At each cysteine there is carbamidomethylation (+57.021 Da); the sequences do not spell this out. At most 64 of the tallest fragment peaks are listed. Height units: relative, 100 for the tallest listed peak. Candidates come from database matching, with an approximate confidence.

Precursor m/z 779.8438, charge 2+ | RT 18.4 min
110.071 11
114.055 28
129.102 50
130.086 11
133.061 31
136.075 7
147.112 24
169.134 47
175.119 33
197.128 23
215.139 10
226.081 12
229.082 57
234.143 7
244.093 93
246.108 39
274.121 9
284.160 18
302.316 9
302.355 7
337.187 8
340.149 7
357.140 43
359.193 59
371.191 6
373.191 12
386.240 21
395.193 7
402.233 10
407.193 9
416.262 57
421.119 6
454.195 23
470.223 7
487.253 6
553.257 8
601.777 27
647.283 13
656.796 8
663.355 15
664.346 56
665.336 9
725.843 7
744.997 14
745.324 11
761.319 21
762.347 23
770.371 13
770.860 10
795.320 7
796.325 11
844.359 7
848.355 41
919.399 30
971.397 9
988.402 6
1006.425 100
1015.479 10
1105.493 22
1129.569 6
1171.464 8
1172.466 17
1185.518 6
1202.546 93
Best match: [Acetyl]-ADQPVSASNCQPDK [very strong]
Chemical formula: C62H99N19O26S; Calculated mass: 1557.6729 Da; Mass error: +0.1 ppm; Backbone bonds with an ion: 12 of 13; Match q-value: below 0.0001; Organism: Giardia duodenalis
Peak assignments:
114.055 → b1
129.102 → y1-H2O
130.086 → y1-NH3
147.112 → y1
169.134 → internal PV-CO
197.128 → internal PV
229.082 → b2
244.093 → internal DQ
246.108 → internal SAS
284.160 → internal PVS
357.140 → b3
359.193 → y3
454.195 → b4
470.223 → y4-NH3
487.253 → y4
553.257 → b5
601.777 → y11²⁺
647.283 → y5
656.796 → y12-H2O²⁺
761.319 → y6
848.355 → y7
919.399 → y8
1006.425 → y9
1105.493 → y10
1185.518 → y11-NH3
1202.546 → y11

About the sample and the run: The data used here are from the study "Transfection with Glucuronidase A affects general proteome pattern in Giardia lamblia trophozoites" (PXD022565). The analysed material came from Giardia duodenalis assemblage B. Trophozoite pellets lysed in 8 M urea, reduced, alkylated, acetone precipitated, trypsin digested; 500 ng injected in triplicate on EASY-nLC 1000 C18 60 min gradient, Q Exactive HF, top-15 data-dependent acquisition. Experimental condition: strain: WBC6; material: trophozoites; genotype: wild type (untransfected); medium: modified TYI-S-33. Proteolytic enzyme: trypsin. Mass spectrometer Q Exactive HF, fragmentation HCD.